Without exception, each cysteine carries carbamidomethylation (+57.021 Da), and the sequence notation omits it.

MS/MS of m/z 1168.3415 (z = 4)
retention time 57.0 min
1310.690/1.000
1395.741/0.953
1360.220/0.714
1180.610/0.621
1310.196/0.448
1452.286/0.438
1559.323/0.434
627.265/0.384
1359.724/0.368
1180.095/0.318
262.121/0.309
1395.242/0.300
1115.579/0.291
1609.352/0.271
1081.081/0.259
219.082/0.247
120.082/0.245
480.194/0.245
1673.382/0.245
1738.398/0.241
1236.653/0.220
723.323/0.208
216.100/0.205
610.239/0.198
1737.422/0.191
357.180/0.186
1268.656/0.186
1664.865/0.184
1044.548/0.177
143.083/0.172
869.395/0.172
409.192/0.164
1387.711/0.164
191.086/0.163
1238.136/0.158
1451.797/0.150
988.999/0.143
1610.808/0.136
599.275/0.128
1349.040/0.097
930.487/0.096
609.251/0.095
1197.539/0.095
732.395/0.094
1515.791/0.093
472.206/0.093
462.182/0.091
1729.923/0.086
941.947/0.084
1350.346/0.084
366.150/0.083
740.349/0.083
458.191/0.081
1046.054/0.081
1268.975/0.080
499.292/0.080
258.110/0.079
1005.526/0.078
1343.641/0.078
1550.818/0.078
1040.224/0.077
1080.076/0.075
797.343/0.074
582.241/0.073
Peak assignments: 1310.690 y22++ iso1, 1395.741 y24++ iso1, 1360.220 y23++ iso1, 1310.196 y22++, 1452.286 y25++ iso1, 1559.323 y27++, 627.265 b5+, 1359.724 y23++, 1180.095 y20++, 262.121 int. FN, 1395.242 y24++, 1115.579 y19++, 219.082 b2+, 120.082 imm. F, 480.194 b4+, 1236.653 y21++, 723.323 b6-NH3+, 216.100 int. SQ, 610.239 b5-NH3+, 1737.422 y30++, 357.180 int. LEN, 1044.548 y17++, 143.083 int. AA, 869.395 b7+, 409.192 int. FNF, 191.086 a2+, 1451.797 y25++, 930.487 y15++, 609.251 b5-H2O+, 1197.539 b10+, 732.395 y6+, 1515.791 y26++, 472.206 int. LEND, 462.182 b4-H2O+, 366.150 b3+, 740.349 b6+, 458.191 int. ENDV, 258.110 int. EQ, 1550.818 y27-NH3++, 1080.076 y18++
Best match: SMFNFLENDVEQVSQLAVFIEAALDYHRQSTEILQELQSK
Conf.: confident
Not ruled out: none
Chemical formula: C207H321N53O68S
Precursor error: +7.7 ppm
Share of listed intensity explained: 73%
Backbone bonds with an ion: 20 of 39
Neutral mass: 4669.337 Da

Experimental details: Sample from Homo sapiens. Protein digestion was performed with trypsin. The peptide ions were fragmented by HCD.